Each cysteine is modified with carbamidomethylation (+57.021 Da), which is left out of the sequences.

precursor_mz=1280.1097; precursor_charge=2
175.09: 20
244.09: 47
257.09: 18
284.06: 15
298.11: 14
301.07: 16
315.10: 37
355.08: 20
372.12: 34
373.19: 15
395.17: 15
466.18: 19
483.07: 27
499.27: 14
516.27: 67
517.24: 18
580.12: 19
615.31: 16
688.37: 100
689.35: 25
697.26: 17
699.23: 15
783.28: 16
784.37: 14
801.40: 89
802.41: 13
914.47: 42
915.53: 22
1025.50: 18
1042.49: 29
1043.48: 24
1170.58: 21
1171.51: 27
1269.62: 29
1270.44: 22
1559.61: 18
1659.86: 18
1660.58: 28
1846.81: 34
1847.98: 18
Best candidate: NEAGQDVSVTCEVQQLLGDNQVR (confident, 99%)
Mods: only the fixed ones
Formula: C103H171N33O41S
Calculated mass: 2558.2031 Da
Precursor error: +0.7 ppm
Intensity explained: 76%
Cleavages seen: 13 of 22
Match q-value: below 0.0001
Protein match: ATP synthase subunit beta (atpD, Q10Z38)
Residues: 43-65
Protein's organism: Trichodesmium erythraeum
Observed mass: 2558.205 Da
Peak labels: 175.09 (y1); 244.09 (b2); 257.09 (y2-17); 298.11 (b3-17); 315.10 (b3); 355.08 (b4-17); 372.12 (b4); 483.07 (b5-17); 499.27 (y4-17); 516.27 (y4); 517.24 (y4 isotope); 615.31 (b6); 688.37 (y6); 689.35 (y6 isotope); 697.26 (b7-17); 783.28 (b8-18); 801.40 (y7); 802.41 (y7 isotope); 914.47 (y8); 915.53 (y8 isotope); 1025.50 (y9-17); 1042.49 (y9); 1043.48 (y9 isotope); 1170.58 (y10); 1269.62 (y11); 1270.44 (y11 isotope); 1659.86 (y14)

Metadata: The sample analysed here came from Trichodesmium erythraeum IMS101. Experimental condition: strain: IMS101. Protease used: trypsin. What were the spectra measured on? Orbitrap Fusion. Fragment tolerance: 0.5 m/z.